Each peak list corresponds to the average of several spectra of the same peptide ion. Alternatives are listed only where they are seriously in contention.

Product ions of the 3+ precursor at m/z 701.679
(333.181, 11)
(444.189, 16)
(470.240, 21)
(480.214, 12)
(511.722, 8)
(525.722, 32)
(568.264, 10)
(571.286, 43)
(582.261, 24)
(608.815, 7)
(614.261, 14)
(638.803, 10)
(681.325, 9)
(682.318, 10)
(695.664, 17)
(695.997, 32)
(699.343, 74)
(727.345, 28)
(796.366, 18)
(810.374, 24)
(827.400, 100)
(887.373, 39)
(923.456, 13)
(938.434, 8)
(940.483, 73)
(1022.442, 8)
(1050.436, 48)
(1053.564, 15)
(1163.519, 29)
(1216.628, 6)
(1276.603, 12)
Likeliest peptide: ARPEC(cam)LC(cam)YIIQQTHTGR
Probability correct: 99%
Elemental formula: C88H143N29O27S2 | Bond coverage: 11 of 16
Annotated peaks: y3 = 333.18; b7(2+) = 444.19; y4 = 470.24; b8(2+) = 525.72; y5 = 571.29; b9(2+) = 582.26; y10(2+) = 608.82; b5 = 614.26; b10(2+) = 638.80; y6-17 = 682.32; precursor-18(3+) = 695.66; precursor-17(3+) = 696.00; y6 = 699.34; b6 = 727.35; y7-17 = 810.37; y7 = 827.40; b7 = 887.37; y8-17 = 923.46; y15(2+) = 938.43; y8 = 940.48; a8 = 1022.44; b8 = 1050.44; y9 = 1053.56; b9 = 1163.52; y10 = 1216.63; b10 = 1276.60

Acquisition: Species sampled: Zea mays. Fragmentation | CID.